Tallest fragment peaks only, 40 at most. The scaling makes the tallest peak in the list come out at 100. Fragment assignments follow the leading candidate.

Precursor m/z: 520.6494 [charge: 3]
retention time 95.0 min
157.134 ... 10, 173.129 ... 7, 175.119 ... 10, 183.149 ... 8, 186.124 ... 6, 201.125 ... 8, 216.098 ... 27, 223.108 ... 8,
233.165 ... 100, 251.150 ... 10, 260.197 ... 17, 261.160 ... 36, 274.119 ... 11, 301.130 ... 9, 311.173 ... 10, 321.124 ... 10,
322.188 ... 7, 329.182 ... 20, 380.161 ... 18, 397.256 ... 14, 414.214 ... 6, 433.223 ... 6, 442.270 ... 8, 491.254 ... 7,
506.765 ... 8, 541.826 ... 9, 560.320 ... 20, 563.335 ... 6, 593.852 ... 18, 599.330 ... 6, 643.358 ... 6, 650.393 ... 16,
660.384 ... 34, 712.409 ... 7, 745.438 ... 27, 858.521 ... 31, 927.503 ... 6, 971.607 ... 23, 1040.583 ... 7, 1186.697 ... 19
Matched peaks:
| m/z | ion |
|---|---|
| 260.197 | y2 +IK |
| 397.256 | y3 +H |
| 560.320 | y4 +Y |
| 745.438 | y5 +K(+57.02) |
| 858.521 | y6 +L |
| 971.607 | y7 +L |
| 1186.697 | y9 +SQ |
| 593.852 | y9^2+ |
| 650.393 | y10^2+ +L |
| 261.160 | b2 +IF |
| 541.826 | y8-NH3^2+ |
| 233.165 | a2 |
| 173.129 | internal LS-CO |
| 201.125 | internal LS |
| 216.098 | internal SQ |
| 251.150 | internal HI |
| 301.130 | internal YH |
| 311.173 | internal LSQ-H2O |
| 329.182 | internal LSQ |
| 414.214 | internal YHI |
| 442.270 | internal LSQL |
| 599.330 | internal LK(+57.02)YH |
Likeliest peptide: IFLSQLLK(+57.02)YHIK
How sure: 90%
PTMs: carbamidomethylation on K8; Chemical formula: C76H122N18O17; Precursor error: +1.8 ppm; Explained intensity: 72%; Order not shown by the fragments: I1-F2, S4-Q5, I11-K12

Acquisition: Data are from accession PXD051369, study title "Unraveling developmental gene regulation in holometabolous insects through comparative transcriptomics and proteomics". Organism: Bombyx mori. Conditions of this sample: material: whole animal; time: egg, freshly laid (white); stage: egg. Proteins were cut into peptides with trypsin. Mass spectrometer Orbitrap Exploris 480, fragmentation HCD.